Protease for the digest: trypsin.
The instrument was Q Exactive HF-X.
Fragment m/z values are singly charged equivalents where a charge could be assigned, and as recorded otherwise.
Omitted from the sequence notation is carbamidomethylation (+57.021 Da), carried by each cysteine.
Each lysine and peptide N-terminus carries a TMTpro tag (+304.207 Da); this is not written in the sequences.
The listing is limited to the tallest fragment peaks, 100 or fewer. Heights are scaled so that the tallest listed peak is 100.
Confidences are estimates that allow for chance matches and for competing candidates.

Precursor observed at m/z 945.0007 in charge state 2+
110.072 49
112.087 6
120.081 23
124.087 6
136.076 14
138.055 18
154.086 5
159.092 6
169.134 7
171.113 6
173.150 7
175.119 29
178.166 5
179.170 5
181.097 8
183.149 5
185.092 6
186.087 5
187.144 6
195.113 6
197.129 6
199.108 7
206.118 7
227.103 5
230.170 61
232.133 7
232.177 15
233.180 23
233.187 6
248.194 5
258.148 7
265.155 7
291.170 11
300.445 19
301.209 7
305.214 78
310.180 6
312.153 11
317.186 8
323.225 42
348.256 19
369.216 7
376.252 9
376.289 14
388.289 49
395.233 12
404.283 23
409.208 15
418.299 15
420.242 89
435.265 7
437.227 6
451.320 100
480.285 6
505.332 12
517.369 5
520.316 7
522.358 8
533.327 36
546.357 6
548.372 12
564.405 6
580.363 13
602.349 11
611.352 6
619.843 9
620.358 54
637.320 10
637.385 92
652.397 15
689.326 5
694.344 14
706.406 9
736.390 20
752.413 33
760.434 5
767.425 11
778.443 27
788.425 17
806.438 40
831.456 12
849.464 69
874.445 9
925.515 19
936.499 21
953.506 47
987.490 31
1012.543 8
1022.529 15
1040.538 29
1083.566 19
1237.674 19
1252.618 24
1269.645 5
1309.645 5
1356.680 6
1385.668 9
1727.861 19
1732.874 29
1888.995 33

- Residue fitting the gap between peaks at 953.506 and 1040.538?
  Difference 87.032, in line with serine (S) (residue mass 87.032).

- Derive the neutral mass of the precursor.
  1887.987 Da, obtained as 2 × (m/z − 1.00728).

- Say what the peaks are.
  m/z 451.320: y1
m/z 580.363: y2
m/z 637.385: y3
m/z 752.413: y4
m/z 849.464: y5
m/z 936.499: y6
m/z 1083.566: y7
m/z 1269.645: y8
m/z 1356.680: y9
m/z 420.242: b1
m/z 533.327: b2
m/z 620.358: b3
m/z 806.438: b4
m/z 953.506: b5
m/z 1040.538: b6
m/z 1252.618: b8
m/z 1309.645: b9
m/z 831.456: y5-H2O
m/z 602.349: b3-H2O
m/z 788.425: b4-H2O
m/z 1022.529: b6-H2O
m/z 505.332: a2
m/z 778.443: a4
m/z 925.515: a5
m/z 1012.543: a6
m/z 1888.995: precursor
m/z 185.092: int. SP
m/z 120.081: Imm-F
m/z 159.092: Imm-W
m/z 305.214: intact tag

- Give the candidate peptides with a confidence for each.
  DISWFSPN[Deamidated]GEK
Estimated confidence: very strong
Other candidates: none found

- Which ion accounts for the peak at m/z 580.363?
  That peak, m/z 580.363, is y2: the last 2 residues (EK), charge 1+.

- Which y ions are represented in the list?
  y1, y2, y3, y4, y5, y6, y7, y8 and y9.

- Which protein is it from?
  Neural cell adhesion molecule 1 (NCAM1, P13591), residues 51 to 61.

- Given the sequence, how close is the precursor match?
  That is an error of +0.3 ppm, since the calculated m/z is 945.0005.